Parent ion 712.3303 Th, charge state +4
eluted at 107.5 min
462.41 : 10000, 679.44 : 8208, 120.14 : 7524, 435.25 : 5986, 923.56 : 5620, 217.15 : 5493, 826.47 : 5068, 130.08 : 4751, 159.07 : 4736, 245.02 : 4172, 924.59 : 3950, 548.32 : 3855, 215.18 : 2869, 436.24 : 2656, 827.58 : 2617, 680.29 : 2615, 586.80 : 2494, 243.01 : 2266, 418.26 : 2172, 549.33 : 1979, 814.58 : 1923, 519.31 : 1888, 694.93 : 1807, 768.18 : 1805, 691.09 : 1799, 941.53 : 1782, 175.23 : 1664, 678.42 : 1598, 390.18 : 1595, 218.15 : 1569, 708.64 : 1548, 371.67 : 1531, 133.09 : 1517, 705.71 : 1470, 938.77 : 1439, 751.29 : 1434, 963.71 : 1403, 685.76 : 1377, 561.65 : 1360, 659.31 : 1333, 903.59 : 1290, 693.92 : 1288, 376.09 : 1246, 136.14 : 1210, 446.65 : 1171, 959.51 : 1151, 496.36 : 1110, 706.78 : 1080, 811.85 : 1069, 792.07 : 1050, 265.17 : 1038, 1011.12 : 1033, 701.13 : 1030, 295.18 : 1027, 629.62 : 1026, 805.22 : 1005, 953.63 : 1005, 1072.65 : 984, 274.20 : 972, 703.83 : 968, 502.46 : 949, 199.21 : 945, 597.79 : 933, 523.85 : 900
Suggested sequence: ELFFMGINHIC[Carbamidomethyl]MDWEPFMLPYR - good
Modifications: carbamidomethylation on C11; Calculated mass: 2845.2889 Da; Cleavages seen: 8 of 21; Residues the ladder does not order: E1-F3, F4-D13, W14-E15, P20-Y21
Matched peaks:
175.23  y_1 +R
435.25  y_3 +PY
548.32  y_4 +L
679.44  y_5 +M
826.47  y_6 +F
923.56  y_7 +P
462.41  y_7^2+
390.18  b_3 +ELF
805.22  b_13^2+
1011.12  b_16^2+ +WEP
418.26  y_3-17
519.31  b_4-18
953.63  b_15-18^2+
215.18  a_2
120.14  immonium F
136.14  immonium Y
159.07  immonium W
680.29  y_5 M+1
827.58  y_6 M+1
924.59  y_7 M+1

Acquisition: Sample from Methylorubrum extorquens PA1. Experimental condition: strain: PA1; material: bacterial cells. Protease for the digest: trypsin. Fragmentation by HCD; spectra measured on Orbitrap Fusion. Fragment tolerance: 0.5 m/z.